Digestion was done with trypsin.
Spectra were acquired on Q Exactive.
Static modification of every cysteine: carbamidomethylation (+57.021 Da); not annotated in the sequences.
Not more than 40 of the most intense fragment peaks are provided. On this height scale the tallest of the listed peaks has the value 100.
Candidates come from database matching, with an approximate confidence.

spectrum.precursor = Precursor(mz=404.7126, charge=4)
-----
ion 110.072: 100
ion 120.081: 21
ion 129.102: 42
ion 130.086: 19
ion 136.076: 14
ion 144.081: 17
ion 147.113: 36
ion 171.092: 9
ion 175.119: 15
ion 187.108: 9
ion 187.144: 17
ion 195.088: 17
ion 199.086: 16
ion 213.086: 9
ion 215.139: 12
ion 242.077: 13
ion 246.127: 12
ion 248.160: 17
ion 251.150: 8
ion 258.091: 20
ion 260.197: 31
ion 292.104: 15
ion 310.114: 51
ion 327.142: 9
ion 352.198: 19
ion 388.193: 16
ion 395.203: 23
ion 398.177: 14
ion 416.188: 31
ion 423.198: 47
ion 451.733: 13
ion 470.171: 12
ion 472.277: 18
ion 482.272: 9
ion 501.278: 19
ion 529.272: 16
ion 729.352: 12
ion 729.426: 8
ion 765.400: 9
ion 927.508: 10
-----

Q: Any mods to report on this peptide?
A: No, nothing to report.

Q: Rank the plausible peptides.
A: HGDIITIHPCPDIK
Assignment confidence: confident, 99%

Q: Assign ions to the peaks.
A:
  110.07 immonium H
  129.10 y1-H2O+
  130.09 y1-NH3+
  147.11 y1+
  187.14 internal IT-CO
  195.09 b2+
  213.09 internal PD
  215.14 internal IT
  251.15 internal IH
  258.09 internal PC
  260.20 y2+
  292.10 b3-H2O+
  310.11 b3+
  352.20 internal TIH
  395.20 a4+
  423.20 b4+
  470.17 internal PCPD
  472.28 y4+